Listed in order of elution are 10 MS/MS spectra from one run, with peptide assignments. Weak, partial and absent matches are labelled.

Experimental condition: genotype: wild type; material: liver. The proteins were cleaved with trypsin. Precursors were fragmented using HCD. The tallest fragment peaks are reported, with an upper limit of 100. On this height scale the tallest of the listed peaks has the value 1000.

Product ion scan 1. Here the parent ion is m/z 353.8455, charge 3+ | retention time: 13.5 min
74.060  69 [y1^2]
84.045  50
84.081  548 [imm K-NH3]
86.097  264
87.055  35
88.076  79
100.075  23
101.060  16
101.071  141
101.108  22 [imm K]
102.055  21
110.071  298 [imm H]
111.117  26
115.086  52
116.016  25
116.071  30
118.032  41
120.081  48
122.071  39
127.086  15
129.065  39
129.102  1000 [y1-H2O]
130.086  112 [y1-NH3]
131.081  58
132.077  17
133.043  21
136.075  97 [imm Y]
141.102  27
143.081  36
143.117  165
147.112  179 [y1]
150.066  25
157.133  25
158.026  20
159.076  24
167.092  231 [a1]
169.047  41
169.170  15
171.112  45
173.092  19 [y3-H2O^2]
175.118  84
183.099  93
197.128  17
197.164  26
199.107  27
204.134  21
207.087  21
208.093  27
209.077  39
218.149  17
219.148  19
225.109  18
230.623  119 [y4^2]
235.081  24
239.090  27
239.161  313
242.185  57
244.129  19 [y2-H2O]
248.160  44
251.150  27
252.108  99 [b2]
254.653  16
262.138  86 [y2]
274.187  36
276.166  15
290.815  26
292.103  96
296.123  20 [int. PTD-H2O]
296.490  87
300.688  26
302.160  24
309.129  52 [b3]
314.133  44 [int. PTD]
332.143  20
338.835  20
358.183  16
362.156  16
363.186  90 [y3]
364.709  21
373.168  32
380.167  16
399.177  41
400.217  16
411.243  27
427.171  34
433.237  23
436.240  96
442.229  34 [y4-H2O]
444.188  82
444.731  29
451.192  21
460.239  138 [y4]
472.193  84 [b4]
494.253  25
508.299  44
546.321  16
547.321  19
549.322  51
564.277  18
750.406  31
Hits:
1. (+57.02)-HGGYKPTDK, 60%
2. H(+57.02)GGYKPTDK, 10%
Observed mass: 1058.515 Da

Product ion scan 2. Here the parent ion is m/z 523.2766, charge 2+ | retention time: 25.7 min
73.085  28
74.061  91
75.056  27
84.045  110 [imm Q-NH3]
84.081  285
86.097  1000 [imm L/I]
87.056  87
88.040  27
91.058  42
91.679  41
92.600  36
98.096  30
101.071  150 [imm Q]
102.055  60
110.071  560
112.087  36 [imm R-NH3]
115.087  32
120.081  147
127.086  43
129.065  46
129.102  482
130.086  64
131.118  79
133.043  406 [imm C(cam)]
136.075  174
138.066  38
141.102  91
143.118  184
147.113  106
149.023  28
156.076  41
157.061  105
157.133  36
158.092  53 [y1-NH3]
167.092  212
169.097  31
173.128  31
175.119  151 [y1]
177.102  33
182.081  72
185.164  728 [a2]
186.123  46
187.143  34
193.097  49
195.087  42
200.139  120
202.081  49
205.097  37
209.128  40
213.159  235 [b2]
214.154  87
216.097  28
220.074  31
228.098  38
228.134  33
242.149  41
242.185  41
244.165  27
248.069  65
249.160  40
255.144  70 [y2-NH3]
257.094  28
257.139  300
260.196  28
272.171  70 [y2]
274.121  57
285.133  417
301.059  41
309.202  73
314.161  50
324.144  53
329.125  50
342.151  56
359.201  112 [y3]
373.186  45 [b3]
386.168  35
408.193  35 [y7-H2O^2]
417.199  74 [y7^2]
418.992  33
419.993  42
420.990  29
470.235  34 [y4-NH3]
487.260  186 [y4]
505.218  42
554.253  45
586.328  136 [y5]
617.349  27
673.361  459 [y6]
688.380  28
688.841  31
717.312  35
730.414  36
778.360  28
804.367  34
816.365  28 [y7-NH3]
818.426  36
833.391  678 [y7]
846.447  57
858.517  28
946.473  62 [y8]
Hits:
1. VLC(+57.02)SVQSPR, 99%
Formula: C43H76N14O14S; Precursor mass error: +0.0 ppm; Cleavages seen: 8 of 8; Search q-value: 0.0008; Observed mass: 1044.539 Da

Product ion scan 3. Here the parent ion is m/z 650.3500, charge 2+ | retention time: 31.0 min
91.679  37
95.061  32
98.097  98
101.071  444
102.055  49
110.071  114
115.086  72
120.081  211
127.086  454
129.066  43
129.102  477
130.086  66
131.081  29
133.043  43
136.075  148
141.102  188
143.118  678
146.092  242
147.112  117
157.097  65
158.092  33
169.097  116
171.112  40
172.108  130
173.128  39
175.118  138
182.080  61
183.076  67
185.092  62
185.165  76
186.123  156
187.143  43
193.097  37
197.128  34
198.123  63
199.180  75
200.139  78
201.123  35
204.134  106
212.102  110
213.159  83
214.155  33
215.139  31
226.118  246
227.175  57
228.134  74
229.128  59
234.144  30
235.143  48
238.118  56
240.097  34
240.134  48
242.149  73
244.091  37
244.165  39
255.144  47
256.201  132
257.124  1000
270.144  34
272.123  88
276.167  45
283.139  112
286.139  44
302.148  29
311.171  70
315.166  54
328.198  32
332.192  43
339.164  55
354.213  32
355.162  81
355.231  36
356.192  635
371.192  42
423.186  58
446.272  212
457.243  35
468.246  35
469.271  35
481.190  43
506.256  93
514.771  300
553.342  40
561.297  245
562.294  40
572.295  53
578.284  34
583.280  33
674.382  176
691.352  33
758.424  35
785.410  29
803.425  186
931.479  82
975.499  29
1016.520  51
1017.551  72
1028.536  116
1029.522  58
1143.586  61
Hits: no peptide assigned
Observed mass: 1298.685 Da

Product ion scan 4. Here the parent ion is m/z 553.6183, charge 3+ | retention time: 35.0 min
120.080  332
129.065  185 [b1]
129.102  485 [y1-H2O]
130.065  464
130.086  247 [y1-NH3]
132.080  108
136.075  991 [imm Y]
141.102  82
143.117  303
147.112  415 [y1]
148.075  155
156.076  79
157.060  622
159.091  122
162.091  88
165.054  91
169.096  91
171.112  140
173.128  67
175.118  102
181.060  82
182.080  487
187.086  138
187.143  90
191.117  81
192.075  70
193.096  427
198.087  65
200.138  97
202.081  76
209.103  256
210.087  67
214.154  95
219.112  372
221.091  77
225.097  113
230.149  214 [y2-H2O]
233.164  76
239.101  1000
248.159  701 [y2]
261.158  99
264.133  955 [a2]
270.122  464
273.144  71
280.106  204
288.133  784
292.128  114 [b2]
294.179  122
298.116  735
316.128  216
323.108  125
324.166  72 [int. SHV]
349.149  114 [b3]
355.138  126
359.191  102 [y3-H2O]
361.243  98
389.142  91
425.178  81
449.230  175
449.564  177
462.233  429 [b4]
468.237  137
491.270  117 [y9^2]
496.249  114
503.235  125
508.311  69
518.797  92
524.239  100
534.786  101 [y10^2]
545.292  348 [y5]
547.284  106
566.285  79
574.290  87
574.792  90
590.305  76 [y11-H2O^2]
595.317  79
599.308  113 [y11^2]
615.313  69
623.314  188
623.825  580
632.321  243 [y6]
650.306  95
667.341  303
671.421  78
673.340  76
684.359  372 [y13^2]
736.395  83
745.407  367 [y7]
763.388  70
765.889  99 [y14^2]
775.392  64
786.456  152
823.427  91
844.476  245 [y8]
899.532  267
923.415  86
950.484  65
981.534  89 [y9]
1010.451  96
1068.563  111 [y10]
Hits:
1. (+57.02)-AYGIESHVLSPAETK, 90%
Formula: C73H115N19O25; Precursor mass error: +1.2 ppm; Cleavages seen: 12 of 14; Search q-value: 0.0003; Observed mass: 1657.833 Da

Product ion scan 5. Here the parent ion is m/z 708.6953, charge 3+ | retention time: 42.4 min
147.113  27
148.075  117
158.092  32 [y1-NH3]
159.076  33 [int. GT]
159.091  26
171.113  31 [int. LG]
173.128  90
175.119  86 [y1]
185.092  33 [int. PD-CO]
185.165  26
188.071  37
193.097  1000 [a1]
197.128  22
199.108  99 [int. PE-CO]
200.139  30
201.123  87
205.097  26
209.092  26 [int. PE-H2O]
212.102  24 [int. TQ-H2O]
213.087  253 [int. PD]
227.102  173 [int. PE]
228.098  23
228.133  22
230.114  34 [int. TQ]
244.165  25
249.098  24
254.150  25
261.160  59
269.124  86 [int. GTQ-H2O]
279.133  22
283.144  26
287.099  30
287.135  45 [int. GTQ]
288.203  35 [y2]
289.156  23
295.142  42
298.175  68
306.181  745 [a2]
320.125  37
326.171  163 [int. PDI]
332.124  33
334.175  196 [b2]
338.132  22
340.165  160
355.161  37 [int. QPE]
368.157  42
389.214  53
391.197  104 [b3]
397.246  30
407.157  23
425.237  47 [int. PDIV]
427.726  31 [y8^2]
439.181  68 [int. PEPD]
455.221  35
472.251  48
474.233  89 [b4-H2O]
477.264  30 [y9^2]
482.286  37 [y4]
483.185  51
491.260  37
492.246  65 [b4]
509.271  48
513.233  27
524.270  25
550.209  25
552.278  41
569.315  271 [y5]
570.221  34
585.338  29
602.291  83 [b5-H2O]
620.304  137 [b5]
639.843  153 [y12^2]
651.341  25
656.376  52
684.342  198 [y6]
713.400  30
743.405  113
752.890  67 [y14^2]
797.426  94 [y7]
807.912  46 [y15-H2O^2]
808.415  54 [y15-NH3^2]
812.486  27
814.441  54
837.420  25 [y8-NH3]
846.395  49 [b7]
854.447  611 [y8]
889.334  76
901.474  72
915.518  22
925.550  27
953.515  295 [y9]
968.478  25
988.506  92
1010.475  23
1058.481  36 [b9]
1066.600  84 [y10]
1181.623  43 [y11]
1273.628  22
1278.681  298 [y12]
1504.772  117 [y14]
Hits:
1. (+57.02)-YLGTQPEPDIVGLDSGHIR, 75%
Observed mass: 2123.064 Da

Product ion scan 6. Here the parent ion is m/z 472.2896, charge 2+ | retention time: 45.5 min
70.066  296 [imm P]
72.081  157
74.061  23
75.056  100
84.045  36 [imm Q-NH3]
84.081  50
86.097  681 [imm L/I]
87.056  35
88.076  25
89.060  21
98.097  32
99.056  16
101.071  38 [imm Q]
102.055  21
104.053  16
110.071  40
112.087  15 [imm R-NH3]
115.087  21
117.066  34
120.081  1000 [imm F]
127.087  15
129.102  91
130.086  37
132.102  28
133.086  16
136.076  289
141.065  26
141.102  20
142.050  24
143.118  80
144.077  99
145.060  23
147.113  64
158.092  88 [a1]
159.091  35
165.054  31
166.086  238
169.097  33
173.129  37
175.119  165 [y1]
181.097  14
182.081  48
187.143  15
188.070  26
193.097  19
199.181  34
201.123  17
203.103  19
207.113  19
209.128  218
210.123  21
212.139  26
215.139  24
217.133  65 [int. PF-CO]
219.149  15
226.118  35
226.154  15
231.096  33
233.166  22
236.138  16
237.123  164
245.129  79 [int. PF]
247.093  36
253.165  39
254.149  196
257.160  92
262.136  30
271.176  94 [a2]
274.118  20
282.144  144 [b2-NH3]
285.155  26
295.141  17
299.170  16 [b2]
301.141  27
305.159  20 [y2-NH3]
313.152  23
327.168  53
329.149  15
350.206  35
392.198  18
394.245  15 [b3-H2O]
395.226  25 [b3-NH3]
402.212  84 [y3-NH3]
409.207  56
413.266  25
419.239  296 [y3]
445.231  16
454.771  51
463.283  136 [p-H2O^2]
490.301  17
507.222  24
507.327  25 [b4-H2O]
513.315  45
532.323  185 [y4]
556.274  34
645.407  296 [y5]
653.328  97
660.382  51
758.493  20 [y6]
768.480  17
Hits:
1. (+57.02)-QILLPFR, 75%
Observed mass: 942.565 Da

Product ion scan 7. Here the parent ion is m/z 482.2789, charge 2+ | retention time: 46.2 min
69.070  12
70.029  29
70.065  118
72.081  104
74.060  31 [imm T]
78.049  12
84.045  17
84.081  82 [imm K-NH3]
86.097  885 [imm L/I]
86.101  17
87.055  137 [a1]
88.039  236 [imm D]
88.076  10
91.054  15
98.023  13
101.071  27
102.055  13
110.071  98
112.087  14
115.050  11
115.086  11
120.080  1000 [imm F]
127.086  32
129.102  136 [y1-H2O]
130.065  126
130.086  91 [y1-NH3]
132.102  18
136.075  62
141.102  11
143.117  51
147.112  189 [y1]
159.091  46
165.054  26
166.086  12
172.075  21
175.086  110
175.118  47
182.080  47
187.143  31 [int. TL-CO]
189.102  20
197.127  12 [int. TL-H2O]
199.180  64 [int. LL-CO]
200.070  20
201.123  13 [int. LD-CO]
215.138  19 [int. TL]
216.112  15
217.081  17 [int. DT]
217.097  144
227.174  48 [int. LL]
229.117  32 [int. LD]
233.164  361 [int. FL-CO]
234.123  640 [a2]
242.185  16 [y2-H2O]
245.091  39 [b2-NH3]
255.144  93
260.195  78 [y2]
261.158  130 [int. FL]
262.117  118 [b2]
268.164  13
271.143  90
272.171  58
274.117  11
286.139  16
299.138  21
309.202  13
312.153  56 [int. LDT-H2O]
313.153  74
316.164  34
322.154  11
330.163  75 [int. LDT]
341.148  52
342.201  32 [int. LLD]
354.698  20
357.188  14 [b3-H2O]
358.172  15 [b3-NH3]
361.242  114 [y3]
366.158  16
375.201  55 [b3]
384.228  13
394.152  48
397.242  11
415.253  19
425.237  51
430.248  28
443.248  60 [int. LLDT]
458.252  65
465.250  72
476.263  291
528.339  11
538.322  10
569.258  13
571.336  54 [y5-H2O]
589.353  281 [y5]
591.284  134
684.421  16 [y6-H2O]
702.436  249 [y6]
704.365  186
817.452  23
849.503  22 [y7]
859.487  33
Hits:
1. NFLLDTLK, 99%
Formula: C45H74N10O13; Precursor mass error: -0.5 ppm; Cleavages seen: 6 of 7; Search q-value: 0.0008; Observed mass: 962.543 Da

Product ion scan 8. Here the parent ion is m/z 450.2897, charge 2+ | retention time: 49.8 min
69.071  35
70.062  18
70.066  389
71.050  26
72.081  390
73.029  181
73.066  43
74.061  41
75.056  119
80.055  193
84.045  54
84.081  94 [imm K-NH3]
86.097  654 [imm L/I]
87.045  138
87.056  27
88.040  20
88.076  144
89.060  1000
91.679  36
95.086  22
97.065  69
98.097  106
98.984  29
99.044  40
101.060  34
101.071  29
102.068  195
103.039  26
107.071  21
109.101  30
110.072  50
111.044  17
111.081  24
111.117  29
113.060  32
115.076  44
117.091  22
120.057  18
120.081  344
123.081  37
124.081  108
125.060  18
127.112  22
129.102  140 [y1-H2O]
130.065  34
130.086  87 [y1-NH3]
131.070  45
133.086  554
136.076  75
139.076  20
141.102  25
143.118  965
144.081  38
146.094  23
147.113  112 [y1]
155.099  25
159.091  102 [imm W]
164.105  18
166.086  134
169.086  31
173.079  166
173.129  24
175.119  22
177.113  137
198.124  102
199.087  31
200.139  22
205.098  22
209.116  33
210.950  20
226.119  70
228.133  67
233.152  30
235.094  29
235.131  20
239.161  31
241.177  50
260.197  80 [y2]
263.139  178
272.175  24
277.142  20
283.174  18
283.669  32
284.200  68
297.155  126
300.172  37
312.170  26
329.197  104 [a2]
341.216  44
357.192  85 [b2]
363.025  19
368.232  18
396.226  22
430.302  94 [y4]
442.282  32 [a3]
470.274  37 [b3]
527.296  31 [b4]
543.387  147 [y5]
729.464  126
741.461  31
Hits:
1. (+57.02)-WLLGLLK, 40%
Observed mass: 898.565 Da

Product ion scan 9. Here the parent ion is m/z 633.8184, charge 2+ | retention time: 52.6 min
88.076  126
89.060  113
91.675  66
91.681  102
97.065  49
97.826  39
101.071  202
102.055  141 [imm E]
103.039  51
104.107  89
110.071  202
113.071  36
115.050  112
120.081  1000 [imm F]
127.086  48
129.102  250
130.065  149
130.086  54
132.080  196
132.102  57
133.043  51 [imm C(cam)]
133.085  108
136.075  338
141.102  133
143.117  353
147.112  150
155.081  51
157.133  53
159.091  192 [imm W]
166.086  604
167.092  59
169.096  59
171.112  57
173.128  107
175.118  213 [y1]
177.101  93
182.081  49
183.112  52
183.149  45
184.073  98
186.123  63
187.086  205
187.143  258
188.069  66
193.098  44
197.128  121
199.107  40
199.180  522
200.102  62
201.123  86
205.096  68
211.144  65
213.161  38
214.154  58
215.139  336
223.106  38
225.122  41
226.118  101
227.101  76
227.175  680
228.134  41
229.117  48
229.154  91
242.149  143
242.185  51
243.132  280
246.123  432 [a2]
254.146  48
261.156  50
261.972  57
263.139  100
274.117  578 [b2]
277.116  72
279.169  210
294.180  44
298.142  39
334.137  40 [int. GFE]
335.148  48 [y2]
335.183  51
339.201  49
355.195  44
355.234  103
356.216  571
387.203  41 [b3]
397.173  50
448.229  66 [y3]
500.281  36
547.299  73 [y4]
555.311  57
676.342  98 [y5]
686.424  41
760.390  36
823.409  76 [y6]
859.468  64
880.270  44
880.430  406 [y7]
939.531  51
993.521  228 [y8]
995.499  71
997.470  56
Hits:
1. SWLGFEVLC(+57.02)R, 99%
Formula: C58H87N15O15S; Precursor mass error: -0.3 ppm; Cleavages seen: 8 of 9; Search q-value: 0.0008; Observed mass: 1265.622 Da

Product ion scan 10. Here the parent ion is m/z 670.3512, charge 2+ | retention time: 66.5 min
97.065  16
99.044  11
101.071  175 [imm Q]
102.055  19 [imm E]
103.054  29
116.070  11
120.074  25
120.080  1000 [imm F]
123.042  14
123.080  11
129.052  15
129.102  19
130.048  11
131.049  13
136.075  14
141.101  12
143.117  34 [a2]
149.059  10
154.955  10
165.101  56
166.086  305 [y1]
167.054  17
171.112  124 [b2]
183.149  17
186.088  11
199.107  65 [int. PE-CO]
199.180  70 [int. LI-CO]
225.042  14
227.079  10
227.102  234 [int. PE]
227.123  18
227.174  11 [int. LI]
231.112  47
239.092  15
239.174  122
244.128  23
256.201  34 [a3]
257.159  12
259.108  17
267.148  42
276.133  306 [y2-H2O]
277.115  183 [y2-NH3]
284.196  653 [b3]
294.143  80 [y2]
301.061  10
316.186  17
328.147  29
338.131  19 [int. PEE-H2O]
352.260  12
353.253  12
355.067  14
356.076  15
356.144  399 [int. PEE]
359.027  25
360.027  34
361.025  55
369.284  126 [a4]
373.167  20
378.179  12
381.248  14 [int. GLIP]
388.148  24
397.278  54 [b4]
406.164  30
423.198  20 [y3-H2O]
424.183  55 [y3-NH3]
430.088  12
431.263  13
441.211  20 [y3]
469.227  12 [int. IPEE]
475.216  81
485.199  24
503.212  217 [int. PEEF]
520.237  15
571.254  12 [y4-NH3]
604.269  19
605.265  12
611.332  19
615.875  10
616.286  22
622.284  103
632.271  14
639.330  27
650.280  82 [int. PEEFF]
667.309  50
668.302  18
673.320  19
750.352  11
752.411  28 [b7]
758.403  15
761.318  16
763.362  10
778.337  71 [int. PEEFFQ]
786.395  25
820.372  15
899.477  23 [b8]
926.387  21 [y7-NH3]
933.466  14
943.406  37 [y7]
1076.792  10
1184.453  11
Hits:
1. LGLIPEEFFQF, 99%
Formula: C67H94N12O17; Precursor mass error: +1.4 ppm; Cleavages seen: 7 of 10; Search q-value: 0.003; Observed mass: 1338.688 Da